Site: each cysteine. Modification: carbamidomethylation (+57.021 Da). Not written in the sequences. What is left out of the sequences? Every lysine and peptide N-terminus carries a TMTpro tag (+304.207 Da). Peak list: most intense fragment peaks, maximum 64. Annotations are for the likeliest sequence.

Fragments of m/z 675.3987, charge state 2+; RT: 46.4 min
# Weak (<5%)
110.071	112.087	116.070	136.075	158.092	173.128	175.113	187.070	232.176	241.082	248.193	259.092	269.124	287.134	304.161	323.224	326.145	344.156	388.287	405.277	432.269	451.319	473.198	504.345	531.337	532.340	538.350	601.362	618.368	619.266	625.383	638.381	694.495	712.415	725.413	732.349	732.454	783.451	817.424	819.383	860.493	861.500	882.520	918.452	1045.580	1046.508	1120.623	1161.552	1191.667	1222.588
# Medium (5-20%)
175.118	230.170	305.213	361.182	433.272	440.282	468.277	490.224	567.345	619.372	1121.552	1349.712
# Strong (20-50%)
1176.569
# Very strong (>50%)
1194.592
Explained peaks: 451.319 = y1+, 538.350 = y2+, 625.383 = y3+, 712.415 = y4+, 783.451 = y5+, 882.520 = y6+, 468.277 = b1+, 567.345 = b2+, 638.381 = b3+, 725.413 = b4+, 440.282 = a1+, 136.075 = immonium Y, 305.213 = intact tag
Proposed peptides: {"YVASSSK": 0.90}
Mods: only the fixed ones
Monoisotopic mass: 1348.7848 Da
Mass error: -1.4 ppm
Matched intensity: 16%
Backbone bonds with an ion: 6 of 6
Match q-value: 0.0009
Protein match: Notchless protein homolog 1 (Nle1, Q8VEJ4)
Location: 218-224
Species: Mus musculus
Measured neutral mass: 1348.783 Da
Residues the ladder does not order: none
Likely interfering peptide: QVSIEEGER/2 at m/z 675.86, with 175.118 = y1+, 304.161 = y2+, 361.182 = y3+, 490.224 = y4+, 532.340 = b2+, 619.266 = y5+, 619.372 = b3+, 732.349 = y6+, 732.454 = b4+, 819.383 = y7+, 861.500 = b5+, 918.452 = y8+

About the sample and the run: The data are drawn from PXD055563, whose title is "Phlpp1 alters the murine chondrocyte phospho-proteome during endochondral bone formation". The sample originates from Mus musculus. Recorded for this sample: material: chondrocytes; extract: total protein (unenriched); fraction: 12. Cleaved with trypsin. Measured on Orbitrap Fusion Lumos.